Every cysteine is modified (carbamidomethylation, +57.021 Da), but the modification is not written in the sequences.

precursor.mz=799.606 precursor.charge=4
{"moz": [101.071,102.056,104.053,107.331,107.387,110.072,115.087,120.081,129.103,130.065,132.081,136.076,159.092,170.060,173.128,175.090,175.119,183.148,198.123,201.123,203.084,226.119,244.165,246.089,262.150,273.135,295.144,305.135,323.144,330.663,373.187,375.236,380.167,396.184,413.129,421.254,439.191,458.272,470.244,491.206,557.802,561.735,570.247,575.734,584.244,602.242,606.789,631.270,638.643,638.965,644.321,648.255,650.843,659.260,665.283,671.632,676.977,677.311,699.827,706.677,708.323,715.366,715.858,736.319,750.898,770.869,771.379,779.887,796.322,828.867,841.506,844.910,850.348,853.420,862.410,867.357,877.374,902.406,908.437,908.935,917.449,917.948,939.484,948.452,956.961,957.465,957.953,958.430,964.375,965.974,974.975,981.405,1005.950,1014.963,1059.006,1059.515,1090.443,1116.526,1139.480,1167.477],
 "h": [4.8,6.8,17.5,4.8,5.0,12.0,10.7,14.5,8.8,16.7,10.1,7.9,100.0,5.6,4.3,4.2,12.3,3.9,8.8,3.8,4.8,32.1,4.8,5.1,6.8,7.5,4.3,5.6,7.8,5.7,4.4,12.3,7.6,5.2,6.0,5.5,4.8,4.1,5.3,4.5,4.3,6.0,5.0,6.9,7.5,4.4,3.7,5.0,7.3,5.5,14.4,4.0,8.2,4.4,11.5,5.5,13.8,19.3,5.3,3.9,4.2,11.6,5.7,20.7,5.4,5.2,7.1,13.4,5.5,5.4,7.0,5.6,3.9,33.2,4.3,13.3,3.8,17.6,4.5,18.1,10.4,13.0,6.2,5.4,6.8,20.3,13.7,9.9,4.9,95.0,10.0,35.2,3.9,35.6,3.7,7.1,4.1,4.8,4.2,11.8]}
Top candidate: ANHGPGMAMNWPQFEEWSADLNRT(+79.97)LSR - probable; else ANHGPGMAMNWPQFEEWSADLNRTLS(+79.97)R - unlikely
Explained intensity: 72%; Bonds covered: 15 of 26; From protein: Protein kinase C and casein kinase substrate in neurons protein 2 (PACSIN2, Q9UNF0); Position in protein: 288-314; Protein's organism: Homo sapiens
Interpreted peaks for the first candidate: y1+ 175.119, y2+ 262.150, y3+ 375.236, y7+ 939.484, y7++ 470.244, y10++ 606.789, y11++ 699.827, y13++ 828.867, y14++ 902.406, y16++ 1014.963, y16+++ 676.977, y24+++ 958.430, b3+ 323.144, b4+ 380.167, b7+ 665.283, b8+ 736.319, b9+ 867.357, b10+ 981.405, b10++ 491.206, b11+ 1167.477, b11++ 584.244, y4-H3PO4+ 458.272, y7-H3PO4+ 841.506, y7-H3PO4++ 421.254, y10-H3PO4++ 557.802, y11-H3PO4++ 650.843, y12-H3PO4++ 715.366, y13-H3PO4++ 779.887, y14-H3PO4++ 853.420, y15-H3PO4++ 917.449, y16-H3PO4++ 965.974, y16-H2O++ 1005.950, y17-H3PO4++ 1059.006, b3-H2O+ 305.135, b7-NH3+ 648.255, b9-NH3+ 850.348, b10-NH3+ 964.375, b11-NH3++ 575.734, a8+ 708.323, a11+ 1139.480, int(LS-CO) 173.128, int(MA-CO) 175.090, int(PQ-CO) 198.123, int(LS) 201.123, int(MA) 203.084, int(PQ) 226.119, int(MN) 246.089, int(PQF) 373.187, int(PGMAMN) 602.242, int(PQFEE) 631.270, Q immonium 101.071, E immonium 102.056, M immonium 104.053, H immonium 110.072, F immonium 120.081, W immonium 159.092, y16+++ M+1 677.311, y15-H3PO4++ M+1 917.948, y17-H3PO4++ M+1 1059.515

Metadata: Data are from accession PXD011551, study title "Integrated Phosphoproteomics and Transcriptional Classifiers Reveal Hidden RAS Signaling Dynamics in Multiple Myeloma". Taxonomy: Homo sapiens. Cells lysed in guanidine HCl, trypsin digested, desalted on C18, phosphopeptides enriched by Fe3+-IMAC; nanoLC 3.5 h gradient on C18, Q Exactive Plus, data-dependent HCD, label-free. The sample: health: multiple myeloma; strain: MM.1S; extract: phosphopeptide enrichment (Fe3+-IMAC). Proteolysis was carried out with trypsin. Which instrument and fragmentation? Q Exactive Plus and HCD.